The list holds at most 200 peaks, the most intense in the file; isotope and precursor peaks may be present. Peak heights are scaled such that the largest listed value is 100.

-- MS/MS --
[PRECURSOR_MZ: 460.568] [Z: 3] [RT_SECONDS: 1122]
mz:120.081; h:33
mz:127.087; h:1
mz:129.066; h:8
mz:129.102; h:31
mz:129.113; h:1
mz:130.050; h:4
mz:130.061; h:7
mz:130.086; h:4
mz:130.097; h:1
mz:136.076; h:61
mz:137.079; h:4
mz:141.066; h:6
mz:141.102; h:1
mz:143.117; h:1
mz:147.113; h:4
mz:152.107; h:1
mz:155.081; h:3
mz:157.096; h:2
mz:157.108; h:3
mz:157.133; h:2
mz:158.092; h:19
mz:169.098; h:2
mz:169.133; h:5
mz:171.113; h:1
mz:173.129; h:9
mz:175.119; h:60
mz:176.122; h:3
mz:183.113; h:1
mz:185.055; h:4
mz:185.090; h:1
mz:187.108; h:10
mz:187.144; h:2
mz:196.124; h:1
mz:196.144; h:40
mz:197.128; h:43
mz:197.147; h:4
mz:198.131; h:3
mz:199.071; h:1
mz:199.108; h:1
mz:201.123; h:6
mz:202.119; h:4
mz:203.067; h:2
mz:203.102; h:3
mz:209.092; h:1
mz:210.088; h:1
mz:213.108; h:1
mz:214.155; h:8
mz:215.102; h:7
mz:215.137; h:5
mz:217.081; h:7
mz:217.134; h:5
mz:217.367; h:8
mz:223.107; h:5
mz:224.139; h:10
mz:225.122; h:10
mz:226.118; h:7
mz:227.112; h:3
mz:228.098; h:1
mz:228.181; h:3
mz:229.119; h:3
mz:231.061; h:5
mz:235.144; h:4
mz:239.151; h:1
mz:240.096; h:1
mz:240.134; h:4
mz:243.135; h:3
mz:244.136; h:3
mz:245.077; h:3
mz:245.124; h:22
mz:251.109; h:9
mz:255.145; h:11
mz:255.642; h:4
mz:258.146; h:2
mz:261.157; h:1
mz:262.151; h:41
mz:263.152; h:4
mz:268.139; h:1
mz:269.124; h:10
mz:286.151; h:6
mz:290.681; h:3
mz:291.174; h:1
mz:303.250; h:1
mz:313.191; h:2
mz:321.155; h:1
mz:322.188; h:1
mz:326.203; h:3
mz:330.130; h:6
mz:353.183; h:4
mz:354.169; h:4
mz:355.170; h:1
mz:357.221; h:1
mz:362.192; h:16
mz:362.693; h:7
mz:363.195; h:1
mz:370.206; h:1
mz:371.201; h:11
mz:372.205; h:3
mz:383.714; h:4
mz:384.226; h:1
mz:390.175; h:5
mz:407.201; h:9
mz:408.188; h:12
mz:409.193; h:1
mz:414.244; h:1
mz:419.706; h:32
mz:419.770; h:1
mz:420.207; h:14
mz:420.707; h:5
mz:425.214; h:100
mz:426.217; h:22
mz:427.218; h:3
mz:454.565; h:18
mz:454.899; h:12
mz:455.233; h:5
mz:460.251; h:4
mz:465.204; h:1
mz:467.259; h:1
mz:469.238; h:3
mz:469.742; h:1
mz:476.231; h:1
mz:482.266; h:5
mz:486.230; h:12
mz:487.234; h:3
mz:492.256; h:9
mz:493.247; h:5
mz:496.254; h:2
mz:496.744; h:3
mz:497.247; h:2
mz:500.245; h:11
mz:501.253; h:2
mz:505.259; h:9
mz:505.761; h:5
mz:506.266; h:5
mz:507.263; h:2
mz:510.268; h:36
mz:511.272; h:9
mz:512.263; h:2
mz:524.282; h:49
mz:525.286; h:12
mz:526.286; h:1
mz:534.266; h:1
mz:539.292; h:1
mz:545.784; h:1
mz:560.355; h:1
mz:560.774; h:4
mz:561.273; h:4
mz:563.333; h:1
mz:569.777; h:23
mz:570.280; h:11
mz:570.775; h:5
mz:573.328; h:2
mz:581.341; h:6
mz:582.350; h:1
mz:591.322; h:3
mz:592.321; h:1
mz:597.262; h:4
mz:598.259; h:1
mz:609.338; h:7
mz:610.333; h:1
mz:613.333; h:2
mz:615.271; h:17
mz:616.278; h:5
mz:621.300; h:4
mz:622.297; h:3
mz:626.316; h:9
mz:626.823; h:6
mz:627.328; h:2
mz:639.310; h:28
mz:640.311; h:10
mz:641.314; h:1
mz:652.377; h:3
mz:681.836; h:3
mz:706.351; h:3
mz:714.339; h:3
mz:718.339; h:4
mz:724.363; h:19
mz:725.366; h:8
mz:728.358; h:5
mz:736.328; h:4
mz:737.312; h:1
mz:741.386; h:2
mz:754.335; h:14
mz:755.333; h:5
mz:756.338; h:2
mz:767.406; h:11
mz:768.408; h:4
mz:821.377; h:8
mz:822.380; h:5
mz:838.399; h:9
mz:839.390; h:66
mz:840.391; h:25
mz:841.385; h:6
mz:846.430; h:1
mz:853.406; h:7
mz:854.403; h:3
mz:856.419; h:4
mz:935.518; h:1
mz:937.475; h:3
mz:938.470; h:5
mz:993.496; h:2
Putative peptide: QLERVDDVYSR
Assignment confidence: confident, 99%
Mods: none | Chemical formula: C58H94N18O21 | Calculated monoisotopic mass: 1378.6841 Da | Matched intensity: 67% | Bonds covered: 10 of 10 | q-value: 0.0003
Annotation:
ion	m/z
y3	425.21
b7-NH3	839.39
Imm-Y	136.08
y1	175.12
y4	524.28
y2	262.15
b4-NH3	510.27
b7-H2O²⁺	419.71
y5	639.31
b7-NH3 M+1	840.39
y9²⁺	569.78
y3 M+1	426.22
y2-NH3	245.12
b6-NH3	724.36
y1-NH3	158.09
parent-H2O³⁺	454.57
b6-H2O²⁺	362.19
b7-H2O²⁺ M+1	420.21
y6	754.34
internal RVDD	486.23
y3-NH3	408.19
parent-H2O³⁺ M+1	454.90
y4 M+1	525.29
y9²⁺ M+1	570.28
b6²⁺	371.20
internal ERVD	500.25
b4-H2O²⁺	255.15
y5 M+1	640.31
b2-H2O	224.14
internal VD-CO	187.11
b2-NH3	225.12
y10²⁺	626.32
y3-H2O	407.20
b4-NH3 M+1	511.27
b7-H2O	838.40
y8²⁺	505.26
a2	214.16
b6-NH3 M+1	725.37
internal VD	215.10
y7	853.41
b5-NH3	609.34
b6-H2O²⁺ M+1	362.69
internal ER	286.15
internal VDD	330.13
y10²⁺ M+1	626.82
internal LE-CO	215.14
internal DD	231.06
parent-H2O³⁺ M+2	455.23
y8²⁺ M+1	505.76
b7-H2O²⁺ M+2	420.71
y6 M+1	755.33
y8²⁺ M+2	506.27
Imm-Y M+1	137.08
y9-H2O²⁺	560.77
y2 M+1	263.15
b3-H2O	353.18
b7	856.42
b3-NH3	354.17
y6-H2O	736.33
y5-H2O	621.30
y9-H2O²⁺ M+1	561.27
b8-H2O	937.48
internal LE	243.14
y1-H2O	157.11
y7 M+1	854.40
y1 M+1	176.12
y3 M+2	427.22
b8-H2O²⁺	469.24
internal RVDD M+1	487.23
y8-NH3²⁺	496.74
b6	741.39
y8-NH3²⁺ M+1	497.25
internal DD-CO	203.07
y10²⁺ M+2	627.33
y6 M+2	756.34
y8-H2O²⁺	496.25
internal ERVD M+1	501.25
b6-H2O²⁺ M+2	363.20
y3-NH3 M+1	409.19
y6-NH3	737.31
y5 M+2	641.31
internal ER-H2O	268.14
y4 M+2	526.29
y3²⁺	213.11
Imm-R	129.11
b3-NH3 M+1	355.17
b8-H2O²⁺ M+1	469.74

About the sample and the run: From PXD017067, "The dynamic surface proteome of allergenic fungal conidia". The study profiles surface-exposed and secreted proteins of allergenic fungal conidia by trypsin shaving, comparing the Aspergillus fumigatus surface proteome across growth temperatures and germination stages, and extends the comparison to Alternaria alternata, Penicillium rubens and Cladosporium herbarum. Recorded for this sample: organism: Alternaria alternata; material: resting conidia. Enzymatic digestion was performed using trypsin. Source instrument: Q Exactive.